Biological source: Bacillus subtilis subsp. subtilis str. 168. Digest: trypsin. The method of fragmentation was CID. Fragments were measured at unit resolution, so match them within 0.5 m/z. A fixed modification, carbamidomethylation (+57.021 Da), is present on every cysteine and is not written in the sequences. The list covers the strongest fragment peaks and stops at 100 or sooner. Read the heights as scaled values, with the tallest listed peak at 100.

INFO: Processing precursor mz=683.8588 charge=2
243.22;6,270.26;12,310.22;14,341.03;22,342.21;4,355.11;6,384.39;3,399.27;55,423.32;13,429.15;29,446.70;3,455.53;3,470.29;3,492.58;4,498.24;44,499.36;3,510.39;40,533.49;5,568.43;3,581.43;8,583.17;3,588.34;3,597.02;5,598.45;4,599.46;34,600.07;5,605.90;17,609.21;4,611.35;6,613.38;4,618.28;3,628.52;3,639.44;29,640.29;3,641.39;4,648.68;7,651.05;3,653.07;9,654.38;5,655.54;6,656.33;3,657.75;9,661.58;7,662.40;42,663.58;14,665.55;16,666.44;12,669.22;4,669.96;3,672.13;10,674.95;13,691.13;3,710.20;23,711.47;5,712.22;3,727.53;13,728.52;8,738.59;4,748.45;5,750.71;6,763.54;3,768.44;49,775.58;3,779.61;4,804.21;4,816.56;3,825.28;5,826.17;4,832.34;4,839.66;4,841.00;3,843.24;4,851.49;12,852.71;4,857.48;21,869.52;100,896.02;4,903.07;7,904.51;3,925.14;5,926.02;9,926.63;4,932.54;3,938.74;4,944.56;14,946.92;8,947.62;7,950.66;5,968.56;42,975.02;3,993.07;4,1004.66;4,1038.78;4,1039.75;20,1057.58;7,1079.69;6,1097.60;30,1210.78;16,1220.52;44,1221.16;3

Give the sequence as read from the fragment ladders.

For precursor m/z 683.8588 and charge 2+: neutral mass 1365.703 Da.

y series read C-terminus first; origin at water plus a proton (19.018):
y2 310.22: +291.20 = a gap consistent with C(+57.02) + M, or K/Q + Y
y3 423.32: +113.10 = L/I
y4 510.39: +87.07 = S
y5 639.44: +129.05 = E
y6 768.44: +129.00 = E
y7 869.52: +101.08 = T
y8 968.56: +99.04 = V
y9 1097.60: +129.04 = E
y10 1210.78: +113.18 = L/I
From the last y ion to the whole peptide (MH+): 155.93 = a gap consistent with R, or G + V

b series from the N-terminal end, starting value H+ (1.007):
b2 270.26: +269.25 = a gap consistent with L/I + R
b3 399.27: +129.01 = E
b4 498.24: +98.97 = V
b5 599.46: +101.22 = T
b7 857.48: +258.02 = maybe E + E
b8 944.56: +87.08 = S
b9 1057.58: +113.02 = L/I
b10 1220.52: +162.94 = Y
Delta mass, final b ion to full peptide (MH+ minus water): 128.18 = K/Q

What the steps support is [gap 155.93]LEVTEESLY(K/Q); they leave the rest open. L stands for leucine or isoleucine, which have the same mass.

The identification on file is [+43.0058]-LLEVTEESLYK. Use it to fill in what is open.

155.93 Da is [+43.0058]-L, whose residues add up to 156.090.
Peptide mass: 1365.703 Da (calculated).

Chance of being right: 90%
Assigned peaks: y(2) = 310.22; y(3) = 423.32; y(4) = 510.39; y(5) = 639.44; y(6) = 768.44; y(7) = 869.52; y(8) = 968.56; y(9) = 1097.60; y(10) = 1210.78; y(10)++ = 605.90; b(2) = 270.26; b(3) = 399.27; b(4) = 498.24; b(5) = 599.46; b(7) = 857.48; b(8) = 944.56; b(9) = 1057.58; b(10) = 1220.52; y(7)-H2O = 851.49; y(9)-H2O = 1079.69; b(5)-H2O = 581.43; a(4) = 470.29; p-H2O++ = 674.95; b(4) isotope = 499.36; y(5) isotope = 640.29